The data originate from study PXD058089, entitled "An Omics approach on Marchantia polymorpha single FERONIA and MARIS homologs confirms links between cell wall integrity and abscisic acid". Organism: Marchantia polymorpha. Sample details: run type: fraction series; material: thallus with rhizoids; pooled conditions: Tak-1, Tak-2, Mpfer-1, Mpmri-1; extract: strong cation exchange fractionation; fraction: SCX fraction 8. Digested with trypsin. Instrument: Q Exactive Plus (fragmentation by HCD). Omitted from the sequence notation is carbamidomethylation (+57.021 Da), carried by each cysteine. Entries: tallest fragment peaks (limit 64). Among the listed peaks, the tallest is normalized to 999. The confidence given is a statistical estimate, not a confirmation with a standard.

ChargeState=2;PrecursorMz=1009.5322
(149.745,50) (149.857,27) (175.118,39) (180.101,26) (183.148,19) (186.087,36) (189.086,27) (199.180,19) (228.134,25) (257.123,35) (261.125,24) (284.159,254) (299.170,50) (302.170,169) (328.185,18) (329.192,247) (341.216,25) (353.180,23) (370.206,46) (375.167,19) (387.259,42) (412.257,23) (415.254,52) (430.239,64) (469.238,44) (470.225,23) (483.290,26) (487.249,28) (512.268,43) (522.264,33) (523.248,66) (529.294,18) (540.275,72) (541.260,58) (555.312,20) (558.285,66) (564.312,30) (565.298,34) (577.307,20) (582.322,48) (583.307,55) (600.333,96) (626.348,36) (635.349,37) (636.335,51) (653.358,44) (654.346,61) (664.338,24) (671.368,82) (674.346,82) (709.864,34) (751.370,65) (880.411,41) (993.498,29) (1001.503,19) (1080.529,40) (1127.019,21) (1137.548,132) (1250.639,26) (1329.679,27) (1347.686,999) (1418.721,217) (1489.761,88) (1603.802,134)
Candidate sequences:
1. STLINAAPIGSLESSFTPGR, probability 99%
Formula: C88H144N24O30
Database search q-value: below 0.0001
Species: Marchantia polymorpha
Observed mass: 2017.050 Da
Ions assigned:
(149.745,50)(unknown) (149.857,27)(unknown) (175.118,39)(y1) (180.101,26)(unknown) (183.148,19)(unknown) (186.087,36)(int. NA) (189.086,27)(b2) (199.180,19)(unknown) (228.134,25)(int. IN) (257.123,35)(int. NAA) (261.125,24)(unknown) (284.159,254)(b3-H2O) (299.170,50)(int. INA) (302.170,169)(b3) (328.185,18)(unknown) (329.192,247)(y3) (341.216,25)(int. LIN) (353.180,23)(unknown) (370.206,46)(int. INAA) (375.167,19)(unknown) (387.259,42)(a4) (412.257,23)(int. LINA) (415.254,52)(b4) (430.239,64)(y4) (469.238,44)(unknown) (470.225,23)(unknown) (483.290,26)(unknown) (487.249,28)(unknown) (512.268,43)(b5-NH3) (522.264,33)(unknown) (523.248,66)(unknown) (529.294,18)(b5) (540.275,72)(unknown) (541.260,58)(unknown) (555.312,20)(unknown) (558.285,66)(unknown) (564.312,30)(unknown) (565.298,34)(unknown) (577.307,20)(y5) (582.322,48)(b6-H2O) (583.307,55)(b6-NH3) (600.333,96)(b6) (626.348,36)(unknown) (635.349,37)(unknown) (636.335,51)(unknown) (653.358,44)(b7-H2O) (654.346,61)(b7-NH3) (664.338,24)(y6) (671.368,82)(b7) (674.346,82)(y13++) (709.864,34)(y14++) (751.370,65)(y7) (880.411,41)(y8) (993.498,29)(y9) (1001.503,19)(unknown) (1080.529,40)(y10) (1127.019,21)(unknown) (1137.548,132)(y11) (1250.639,26)(y12) (1329.679,27)(y13-H2O) (1347.686,999)(y13) (1418.721,217)(y14) (1489.761,88)(y15) (1603.802,134)(y16)